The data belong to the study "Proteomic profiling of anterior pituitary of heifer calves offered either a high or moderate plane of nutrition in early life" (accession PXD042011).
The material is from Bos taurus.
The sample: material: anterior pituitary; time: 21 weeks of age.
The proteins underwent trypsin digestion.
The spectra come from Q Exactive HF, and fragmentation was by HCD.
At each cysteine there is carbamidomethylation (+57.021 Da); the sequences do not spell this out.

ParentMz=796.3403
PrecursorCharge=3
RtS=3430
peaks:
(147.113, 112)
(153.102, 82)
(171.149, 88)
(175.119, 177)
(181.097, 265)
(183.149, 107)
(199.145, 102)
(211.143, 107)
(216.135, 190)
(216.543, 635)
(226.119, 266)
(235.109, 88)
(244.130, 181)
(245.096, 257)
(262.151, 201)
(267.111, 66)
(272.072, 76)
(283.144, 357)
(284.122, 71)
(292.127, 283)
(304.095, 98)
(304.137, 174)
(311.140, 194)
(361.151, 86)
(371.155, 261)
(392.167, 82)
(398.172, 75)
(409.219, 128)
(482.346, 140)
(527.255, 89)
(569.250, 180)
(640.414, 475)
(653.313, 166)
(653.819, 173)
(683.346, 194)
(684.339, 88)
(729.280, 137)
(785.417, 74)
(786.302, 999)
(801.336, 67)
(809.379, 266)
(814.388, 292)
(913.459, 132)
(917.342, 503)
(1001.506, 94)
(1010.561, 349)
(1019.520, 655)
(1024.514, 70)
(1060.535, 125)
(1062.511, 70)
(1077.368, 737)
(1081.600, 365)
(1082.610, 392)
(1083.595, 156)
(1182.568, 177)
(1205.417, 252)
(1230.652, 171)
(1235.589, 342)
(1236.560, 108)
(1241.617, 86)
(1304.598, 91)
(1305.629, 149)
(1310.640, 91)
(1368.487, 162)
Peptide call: YFSKPDAPIYQCMGCCFSR
Est. probability: 99%
Runners-up: none close
Calculated mass: 2386.0003 Da
Matched intensity: 46%
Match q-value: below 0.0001
Neutral mass: 2385.999 Da
Fragment annotation: y1 = 175.119, internal PI-CO = 183.149, internal PI = 211.143, internal SK = 216.135, internal FS = 235.109, y2 = 262.151, a2 = 283.144, internal PDA = 284.122, internal YQ = 292.127, b2 = 311.140, b3 = 398.172, y3 = 409.219, y4 = 569.250, y5 = 729.280, y6 = 786.302, b7 = 809.379, y7 = 917.342, b9-H2O = 1001.506, b9 = 1019.520, y8 = 1077.368, b10 = 1182.568, y9 = 1205.417, b11 = 1310.640, y10 = 1368.487